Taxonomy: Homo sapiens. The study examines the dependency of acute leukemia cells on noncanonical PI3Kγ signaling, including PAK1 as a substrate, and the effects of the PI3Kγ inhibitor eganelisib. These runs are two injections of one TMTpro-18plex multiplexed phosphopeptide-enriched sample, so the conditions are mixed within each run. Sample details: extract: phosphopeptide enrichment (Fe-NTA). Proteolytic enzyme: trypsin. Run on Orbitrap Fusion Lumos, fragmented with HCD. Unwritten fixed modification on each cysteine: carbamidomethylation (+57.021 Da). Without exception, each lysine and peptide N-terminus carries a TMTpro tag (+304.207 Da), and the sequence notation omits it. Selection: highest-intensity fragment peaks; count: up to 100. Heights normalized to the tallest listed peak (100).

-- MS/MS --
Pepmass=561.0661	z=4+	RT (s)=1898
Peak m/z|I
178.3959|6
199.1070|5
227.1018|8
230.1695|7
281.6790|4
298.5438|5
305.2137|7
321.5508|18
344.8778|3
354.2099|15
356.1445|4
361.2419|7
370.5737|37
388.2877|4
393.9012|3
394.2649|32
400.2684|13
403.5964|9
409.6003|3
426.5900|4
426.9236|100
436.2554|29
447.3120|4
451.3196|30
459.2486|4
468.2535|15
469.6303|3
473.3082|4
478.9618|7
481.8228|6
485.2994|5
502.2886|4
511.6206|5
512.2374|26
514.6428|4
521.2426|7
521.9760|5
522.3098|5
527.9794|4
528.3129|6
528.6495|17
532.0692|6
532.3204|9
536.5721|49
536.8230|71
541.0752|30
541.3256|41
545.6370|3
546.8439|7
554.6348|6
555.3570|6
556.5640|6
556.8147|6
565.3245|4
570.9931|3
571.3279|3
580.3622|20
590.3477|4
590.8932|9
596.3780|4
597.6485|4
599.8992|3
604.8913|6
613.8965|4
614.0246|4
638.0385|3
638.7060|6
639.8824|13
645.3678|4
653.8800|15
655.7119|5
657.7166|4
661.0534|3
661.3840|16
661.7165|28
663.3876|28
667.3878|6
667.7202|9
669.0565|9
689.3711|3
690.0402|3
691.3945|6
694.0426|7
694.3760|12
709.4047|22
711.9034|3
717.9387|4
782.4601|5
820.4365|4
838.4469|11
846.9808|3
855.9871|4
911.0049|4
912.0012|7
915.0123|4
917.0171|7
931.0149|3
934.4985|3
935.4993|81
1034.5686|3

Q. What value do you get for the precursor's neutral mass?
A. 2240.235 Da, the result of (m/z minus 1.00728) times 4.

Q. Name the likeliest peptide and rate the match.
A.
* KRS(ph)FVPEEEK, 99%

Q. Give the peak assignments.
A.
281.68 y2-H2O^2+
298.54 b2^3+
305.21 tag ion
354.21 b3^3+
356.14 int. PEE
436.26 b5^3+
447.31 b2^2+
451.32 y1
459.25 y5-H2O^2+
468.25 y5^2+
481.82 b3-H3PO4^2+
511.62 b7^3+
536.57 precursor-H3PO4^4+
536.82 precursor-H3PO4^4+ isotope
554.63 b8^3+
555.36 b4-H3PO4^2+
556.56 precursor-H2O^4+
556.81 precursor-NH3^4+
580.36 y2
597.65 b9^3+
604.89 b5-H3PO4^2+
645.37 b5-NH3^2+
653.88 b5^2+
691.39 y3-H2O
709.40 y3
717.94 b7-H3PO4^2+
782.46 b8-H3PO4^2+
820.44 y4-H2O
838.45 y4
846.98 b9-H3PO4^2+
935.50 y5
1034.57 y6

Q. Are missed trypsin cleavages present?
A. 2 in total, after K1 and R2.